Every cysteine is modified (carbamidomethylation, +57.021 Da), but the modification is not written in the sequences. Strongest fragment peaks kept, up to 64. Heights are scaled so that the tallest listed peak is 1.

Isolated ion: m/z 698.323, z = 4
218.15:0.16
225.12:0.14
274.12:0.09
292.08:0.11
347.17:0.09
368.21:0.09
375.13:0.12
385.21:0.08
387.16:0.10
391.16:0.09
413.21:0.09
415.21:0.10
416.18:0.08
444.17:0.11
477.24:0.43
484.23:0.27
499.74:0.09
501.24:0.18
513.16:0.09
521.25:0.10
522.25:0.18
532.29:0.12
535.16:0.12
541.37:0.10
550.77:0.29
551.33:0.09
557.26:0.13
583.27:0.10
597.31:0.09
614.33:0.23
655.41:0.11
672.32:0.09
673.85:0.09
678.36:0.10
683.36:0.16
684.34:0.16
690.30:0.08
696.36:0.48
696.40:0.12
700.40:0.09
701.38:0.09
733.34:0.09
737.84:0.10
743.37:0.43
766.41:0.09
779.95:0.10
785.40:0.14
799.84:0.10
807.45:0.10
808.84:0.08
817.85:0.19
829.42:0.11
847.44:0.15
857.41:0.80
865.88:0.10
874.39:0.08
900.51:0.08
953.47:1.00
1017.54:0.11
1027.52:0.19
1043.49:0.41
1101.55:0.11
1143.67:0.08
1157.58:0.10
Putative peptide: RGADTLENWLCMNEFPATSIHGDR
Match confidence: very high
Explained intensity: 59% | Cleavages seen: 15 of 23 | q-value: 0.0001 | Measured neutral mass: 2789.263 Da
Fragment assignments:
y3 347.17
y4 484.23
y5 597.31
y6 684.34
y7 785.40
y9 953.47
y9 2+ 477.24
y10 2+ 550.77
y12 2+ 672.32
y13 2+ 737.84
y14 2+ 817.85
y15 2+ 874.39
y15 3+ 583.27
b5 501.24
b6 614.33
b7 743.37
b8 857.41
b9 1043.49
b9 2+ 522.25
y14-H2O 2+ 808.84
y15-NH3 2+ 865.88
a8 829.42
internal-LC 274.12
internal-CM 292.08
internal-MNE 375.13
internal-NEF 391.16
internal-CMNE 535.16

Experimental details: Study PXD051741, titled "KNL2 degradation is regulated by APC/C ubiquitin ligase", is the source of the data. The sample is from Arabidopsis thaliana. Sample details: extract: IgG bead affinity purification, in-gel tryptic digest. The sample was digested using trypsin. Run on maXis.